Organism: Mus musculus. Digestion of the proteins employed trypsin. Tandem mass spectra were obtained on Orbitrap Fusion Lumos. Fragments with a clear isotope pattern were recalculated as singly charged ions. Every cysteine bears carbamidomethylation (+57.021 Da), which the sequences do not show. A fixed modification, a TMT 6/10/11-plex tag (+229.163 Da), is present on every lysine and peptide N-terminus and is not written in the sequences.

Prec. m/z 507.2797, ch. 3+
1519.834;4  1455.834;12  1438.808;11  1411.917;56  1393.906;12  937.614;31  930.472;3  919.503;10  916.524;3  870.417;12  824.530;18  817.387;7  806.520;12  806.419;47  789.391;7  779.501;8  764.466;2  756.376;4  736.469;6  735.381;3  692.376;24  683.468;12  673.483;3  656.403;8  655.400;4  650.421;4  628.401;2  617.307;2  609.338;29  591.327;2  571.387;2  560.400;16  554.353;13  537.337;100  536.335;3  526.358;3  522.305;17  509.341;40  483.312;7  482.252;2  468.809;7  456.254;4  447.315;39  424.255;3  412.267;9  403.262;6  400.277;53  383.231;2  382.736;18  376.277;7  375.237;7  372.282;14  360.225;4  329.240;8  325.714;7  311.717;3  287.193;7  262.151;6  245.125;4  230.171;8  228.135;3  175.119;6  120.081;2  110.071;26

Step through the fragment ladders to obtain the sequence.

Taking the precursor at m/z 507.2797 with its charge of 3+, we get a neutral mass of 1518.817 Da.

y ladder from the C-terminus, baseline water + proton = 19.018:
y1 175.119: +156.101 = R
y2 262.151: +87.032 = S
y3 375.237: +113.086 = L/I
y4 522.305: +147.068 = F
y5 609.338: +87.033 = S
y6 756.376: +147.038 = M(+15.99)
y7 870.417: +114.041 = N
Remainder from the last y ion to MH+: 649.41 = a stretch of undetermined residues

b series | from N-terminus | start H+ (1.007):
b1 287.193: +286.186 = G with the terminal +229.16
b2 400.277: +113.084 = L/I
b3 537.337: +137.060 = H
b4 650.421: +113.084 = L/I
b5 764.466: +114.045 = N

Spectrum assigned to GLHLNM(+15.99)SFISR (calc. 1518.818 Da). Caveat: nothing in these steps tells L from I.

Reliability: near certain, 99%
Identified fragments: y1 at 175.12; y2 at 262.15; y3 at 375.24; y4 at 522.31; y5 at 609.34; y6 at 756.38; y7 at 870.42; b1 at 287.19; b2 at 400.28; b3 at 537.34; b4 at 650.42; b4^2 at 325.71; b5 at 764.47; b5^2 at 382.74; b6^2 at 456.25; y2-NH3 at 245.13; y5-H2O at 591.33; y6-CH4SO at 692.38; y7-CH4SO at 806.42; y8-CH4SO at 919.50; a2 at 372.28; a3 at 509.34; a5 at 736.47; precursor at 1519.83; internal-LN at 228.14; immonium H at 110.07; immonium F at 120.08; cleaved tag at 230.17